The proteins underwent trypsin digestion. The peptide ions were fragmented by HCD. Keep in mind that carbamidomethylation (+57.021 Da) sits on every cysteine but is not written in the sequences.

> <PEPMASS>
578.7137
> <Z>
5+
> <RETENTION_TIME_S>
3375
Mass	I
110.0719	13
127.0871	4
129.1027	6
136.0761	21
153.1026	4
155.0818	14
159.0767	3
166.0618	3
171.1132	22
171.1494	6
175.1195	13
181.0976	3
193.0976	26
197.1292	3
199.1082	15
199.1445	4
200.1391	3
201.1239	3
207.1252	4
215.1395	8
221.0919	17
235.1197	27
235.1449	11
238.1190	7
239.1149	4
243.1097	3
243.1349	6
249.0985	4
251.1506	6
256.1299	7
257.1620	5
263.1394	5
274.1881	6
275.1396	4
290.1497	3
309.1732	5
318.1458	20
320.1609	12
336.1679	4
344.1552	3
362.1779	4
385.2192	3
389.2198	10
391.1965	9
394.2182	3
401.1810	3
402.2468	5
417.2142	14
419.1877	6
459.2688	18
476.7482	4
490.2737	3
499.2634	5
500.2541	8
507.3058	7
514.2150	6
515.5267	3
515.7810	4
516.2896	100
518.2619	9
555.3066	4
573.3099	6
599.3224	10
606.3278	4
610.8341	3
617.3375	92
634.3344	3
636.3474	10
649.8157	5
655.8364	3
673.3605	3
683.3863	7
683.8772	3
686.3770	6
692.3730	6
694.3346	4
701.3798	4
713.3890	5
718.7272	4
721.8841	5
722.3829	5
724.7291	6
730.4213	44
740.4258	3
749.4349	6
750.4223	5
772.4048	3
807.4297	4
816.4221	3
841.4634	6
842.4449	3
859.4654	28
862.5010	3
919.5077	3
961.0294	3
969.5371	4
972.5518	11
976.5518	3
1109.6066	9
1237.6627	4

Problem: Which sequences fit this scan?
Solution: TPGYVVTPHTMNLLKQHLEITGGQVR 0.99

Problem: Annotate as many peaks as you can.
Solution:
* 516.2896 = y5
* 617.3375 = b6
* 730.4213 = y7
* 859.4654 = y8
* 235.1197 = int(PH)
* 193.0976 = int(GY-CO)
* 171.1132 = a2
* 136.0761 = immonium Y
* 318.1458 = int(PGY)
* 459.2688 = y4
* 221.0919 = int(GY)
* 199.1082 = b2
* 155.0818 = int(PG)
* 417.2142 = int(PGYV)
* 110.0719 = immonium H
* 175.1195 = y1
* 320.1609 = int(GYV)
* 972.5518 = y9
* 235.1449 = int(YV-CO)
* 599.3224 = b6-H2O
* 1109.6066 = y10
* 518.2619 = b5
* 500.2541 = b5-H2O
* 215.1395 = int(IT)
* 507.3058 = int(LKQH)
* 238.1190 = b3-H2O
* 683.3863 = y12²⁺
* 256.1299 = b3
* 692.3730 = y18³⁺
* 274.1881 = y2
* 251.1506 = int(HL)
* 243.1349 = int(LE)
* 171.1494 = int(VV-CO)
* 841.4634 = y8-H2O
* 724.7291 = y19³⁺
* 263.1394 = int(YV)
* 402.2468 = y3
* 713.3890 = y7-NH3
* 309.1732 = y6²⁺
* 649.8157 = b12²⁺
* 257.1620 = y2-NH3
* 499.2634 = y5-NH3
* 199.1445 = int(VV)
* 555.3066 = y10²⁺
* 969.5371 = y17²⁺
* 127.0871 = int(PG-CO)
* 336.1679 = int(TPH)
* 476.7482 = b9²⁺
* 239.1149 = int(HT)
* 1237.6627 = y11
* 207.1252 = int(PH-CO)
* 694.3346 = int(PHTMNL)
* 385.2192 = y3-NH3
* 243.1097 = int(GGQ)
* 344.1552 = int(TGGQ)
* 394.2182 = int(KQH)
* 961.0294 = y17-NH3²⁺
* 181.0976 = b2-H2O
* 197.1292 = int(IT-H2O)
* 401.1810 = b4-H2O
* 159.0767 = int(TG)
* 842.4449 = y8-NH3
* 201.1239 = int(VT)

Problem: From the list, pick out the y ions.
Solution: y1, y2, y3, y4, y5, y6, y7, y8, y9, y10, y11, y12, y17, y18 and y19.

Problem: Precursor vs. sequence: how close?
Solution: A theoretical m/z of 578.7139 puts the error at -0.3 ppm.

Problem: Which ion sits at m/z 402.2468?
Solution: The identity of the m/z 402.2468 peak is y3: the last 3 residues (QVR), charge 1+.